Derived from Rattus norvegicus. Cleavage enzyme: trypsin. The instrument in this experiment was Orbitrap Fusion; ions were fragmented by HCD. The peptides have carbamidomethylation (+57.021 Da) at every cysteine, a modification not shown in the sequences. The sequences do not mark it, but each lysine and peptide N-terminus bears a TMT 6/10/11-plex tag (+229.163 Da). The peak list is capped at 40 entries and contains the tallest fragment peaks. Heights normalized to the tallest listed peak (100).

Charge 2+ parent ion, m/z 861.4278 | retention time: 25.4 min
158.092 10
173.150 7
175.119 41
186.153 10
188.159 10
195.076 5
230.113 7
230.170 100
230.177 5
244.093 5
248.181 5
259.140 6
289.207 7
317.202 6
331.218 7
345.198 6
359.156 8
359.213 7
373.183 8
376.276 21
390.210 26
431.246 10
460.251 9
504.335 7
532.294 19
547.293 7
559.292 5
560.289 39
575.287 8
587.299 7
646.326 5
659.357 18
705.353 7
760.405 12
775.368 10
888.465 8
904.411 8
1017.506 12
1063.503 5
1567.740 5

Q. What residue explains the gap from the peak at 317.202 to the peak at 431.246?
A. That is a gap of 114.044, so it matches asparagine (N) (residue mass 114.043).

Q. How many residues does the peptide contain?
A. It has 13 residues.

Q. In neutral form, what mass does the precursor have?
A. Neutral mass: 1720.841 Da; formula: (m/z − 1.00728) × 2.

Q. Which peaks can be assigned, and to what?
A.
y1 +R	175.12
y3 +NT	390.21
y6 +ISD	705.35
y9 +TQE	1063.50
b1 +S	317.20
b2 +N	431.25
b3 +E	560.29
b4 +V	659.36
b5 +T	760.41
b6 +Q	888.47
b7 +E	1017.51
y1-NH3	158.09
y2-NH3	259.14
y3-NH3	373.18
a1	289.21
a3	532.29
internal TQ	230.11
internal NE	244.09
internal TQE	359.16
cleaved tag	230.17

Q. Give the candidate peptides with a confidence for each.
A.
#1 SNEVTQEISDNTR, 99%
Probably co-isolated: ESEAEEWQQK (2+, m/z 861.44): y1 376.28, y2 504.34, b3 575.29, b4 646.33, b5 775.37, b6 904.41